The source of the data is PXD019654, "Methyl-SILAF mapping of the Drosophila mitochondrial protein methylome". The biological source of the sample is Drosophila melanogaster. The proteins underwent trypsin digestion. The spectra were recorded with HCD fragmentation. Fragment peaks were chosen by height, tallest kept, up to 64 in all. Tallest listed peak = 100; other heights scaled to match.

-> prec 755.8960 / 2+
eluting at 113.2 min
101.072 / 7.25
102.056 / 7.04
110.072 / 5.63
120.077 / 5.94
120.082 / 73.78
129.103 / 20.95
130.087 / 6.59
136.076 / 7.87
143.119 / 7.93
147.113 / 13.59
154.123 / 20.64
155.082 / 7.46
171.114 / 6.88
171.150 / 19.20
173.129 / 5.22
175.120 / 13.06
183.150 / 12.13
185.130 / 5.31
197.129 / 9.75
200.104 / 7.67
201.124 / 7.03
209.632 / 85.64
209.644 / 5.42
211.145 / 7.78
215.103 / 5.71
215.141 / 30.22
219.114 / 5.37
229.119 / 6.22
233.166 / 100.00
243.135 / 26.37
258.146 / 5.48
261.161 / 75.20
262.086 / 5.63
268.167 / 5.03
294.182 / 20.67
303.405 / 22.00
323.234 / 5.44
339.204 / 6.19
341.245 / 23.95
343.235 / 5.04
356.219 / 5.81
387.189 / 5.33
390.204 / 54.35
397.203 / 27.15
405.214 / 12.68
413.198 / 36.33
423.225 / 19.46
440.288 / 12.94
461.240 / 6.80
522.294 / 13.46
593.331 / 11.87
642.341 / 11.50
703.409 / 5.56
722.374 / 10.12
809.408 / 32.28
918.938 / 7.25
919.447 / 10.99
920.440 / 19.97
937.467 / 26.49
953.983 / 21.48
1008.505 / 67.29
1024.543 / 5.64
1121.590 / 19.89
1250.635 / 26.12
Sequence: FLEIAQSEAVEFK (high)
Molecular formula: C70H107N15O22
Precursor error: +3.9 ppm
Intensity explained: 63%
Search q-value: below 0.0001
Observed mass: 1509.777 Da
Assigned peaks:
- imm. Q, 101.072
- imm. E, 102.056
- imm. F, 120.082
- y(1)-H2O, 129.103
- y(1)-NH3, 130.087
- internal AV-CO, 143.119
- y(1), 147.113
- internal AV, 171.114
- internal IA, 185.130
- internal AQ, 200.104
- internal VE-CO, 201.124
- internal LE-CO, 215.141
- internal VE, 229.119
- a(2), 233.166
- internal LE, 243.135
- b(2), 261.161
- y(2), 294.182
- internal LEI, 356.219
- internal SEAV, 387.189
- b(3), 390.204
- y(3)-H2O, 405.214
- y(3), 423.225
- y(4), 522.294
- y(5), 593.331
- y(6), 722.374
- y(7), 809.408
- y(8)-NH3, 920.440
- y(8), 937.467
- y(9), 1008.505
- y(10), 1121.590
- y(11), 1250.635